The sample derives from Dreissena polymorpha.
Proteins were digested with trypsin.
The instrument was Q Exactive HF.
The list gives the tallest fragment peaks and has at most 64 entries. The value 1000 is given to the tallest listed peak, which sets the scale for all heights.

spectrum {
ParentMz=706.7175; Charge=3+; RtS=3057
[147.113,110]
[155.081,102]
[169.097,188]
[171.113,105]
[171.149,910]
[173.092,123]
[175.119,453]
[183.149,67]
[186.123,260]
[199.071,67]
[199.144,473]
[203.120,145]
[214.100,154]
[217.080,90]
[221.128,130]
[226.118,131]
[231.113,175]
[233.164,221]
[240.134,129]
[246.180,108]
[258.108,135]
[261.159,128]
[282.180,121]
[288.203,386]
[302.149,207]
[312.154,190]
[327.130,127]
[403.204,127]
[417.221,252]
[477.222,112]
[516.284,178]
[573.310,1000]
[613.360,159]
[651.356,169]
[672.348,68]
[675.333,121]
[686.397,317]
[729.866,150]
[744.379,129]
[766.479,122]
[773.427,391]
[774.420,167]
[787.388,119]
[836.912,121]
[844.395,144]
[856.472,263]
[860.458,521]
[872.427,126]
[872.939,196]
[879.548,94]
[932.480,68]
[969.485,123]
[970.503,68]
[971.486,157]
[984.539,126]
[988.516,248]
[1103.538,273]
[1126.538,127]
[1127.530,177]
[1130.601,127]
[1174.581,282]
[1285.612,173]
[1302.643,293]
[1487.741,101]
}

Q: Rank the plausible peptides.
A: VVFTALK[+57.0215]QADQSSIGVNQR
Confidence: 90%

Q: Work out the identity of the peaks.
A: 175.119 = y_1, 417.221 = y_3, 516.284 = y_4, 573.310 = y_5, 686.397 = y_6, 773.427 = y_7, 860.458 = y_8, 988.516 = y_9, 1103.538 = y_10, 1174.581 = y_11, 1302.643 = y_12, 744.379 = y_13²⁺, 199.144 = b_2, 970.503 = y_9-H2O, 971.486 = y_9-NH3, 1285.612 = y_12-NH3, 171.149 = a_2, 155.081 = int TA-H2O, 171.113 = int IG, 173.092 = int TA

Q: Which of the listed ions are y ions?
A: y1, y3, y4, y5, y6, y7, y8, y9, y10, y11, y12 and y13.

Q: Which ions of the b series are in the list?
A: b2.

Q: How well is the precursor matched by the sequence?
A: Theoretical m/z 706.7149; mass error +3.7 ppm.